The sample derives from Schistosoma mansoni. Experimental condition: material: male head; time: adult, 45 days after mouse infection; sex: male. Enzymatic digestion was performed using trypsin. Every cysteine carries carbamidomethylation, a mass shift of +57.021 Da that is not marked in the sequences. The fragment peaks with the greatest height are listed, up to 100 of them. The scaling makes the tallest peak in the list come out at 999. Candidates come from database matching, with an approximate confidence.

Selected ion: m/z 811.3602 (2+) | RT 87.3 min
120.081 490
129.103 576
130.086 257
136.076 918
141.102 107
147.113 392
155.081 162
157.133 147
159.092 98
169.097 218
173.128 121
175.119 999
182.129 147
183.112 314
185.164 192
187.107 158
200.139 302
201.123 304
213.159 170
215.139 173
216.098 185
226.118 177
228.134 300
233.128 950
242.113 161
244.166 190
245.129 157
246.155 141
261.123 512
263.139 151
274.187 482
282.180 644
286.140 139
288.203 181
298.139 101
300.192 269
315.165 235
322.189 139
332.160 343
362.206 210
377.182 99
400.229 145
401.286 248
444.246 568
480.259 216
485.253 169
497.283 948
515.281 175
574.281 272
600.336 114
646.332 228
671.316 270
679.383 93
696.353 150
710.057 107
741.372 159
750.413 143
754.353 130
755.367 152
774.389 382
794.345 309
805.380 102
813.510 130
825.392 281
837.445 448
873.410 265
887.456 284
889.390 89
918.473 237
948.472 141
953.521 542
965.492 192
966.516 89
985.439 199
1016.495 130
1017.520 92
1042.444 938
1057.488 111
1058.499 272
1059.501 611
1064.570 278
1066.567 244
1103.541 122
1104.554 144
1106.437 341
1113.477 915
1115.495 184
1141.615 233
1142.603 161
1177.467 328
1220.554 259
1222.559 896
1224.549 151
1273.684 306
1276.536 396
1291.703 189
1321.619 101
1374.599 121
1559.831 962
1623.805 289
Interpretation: LAPYAGCAM[Oxidation]GEYFR - fairly confident
PTMs: oxidation on M9
Chemical formula: C72H104N18O21S2
Calculated mass: 1620.7065 Da
Protein's organism: Schistosoma mansoni
Stretches of unproven order: L1-P3, G6-C7, A8-M9, G10-E11
What each peak is:
  175.119 y1+
  322.189 y2+
  485.253 y3+
  671.316 y5+
  889.390 y7+
  1106.437 y9+
  1177.467 y10+
  282.180 b3+
  754.353 y6-CH4SO+
  825.392 y7-CH4SO+
  1042.444 y9-CH4SO+
  1113.477 y10-CH4SO+
  1276.536 y11-CH4SO+
  157.133 a2+
  120.081 imm(F)
  136.076 imm(Y)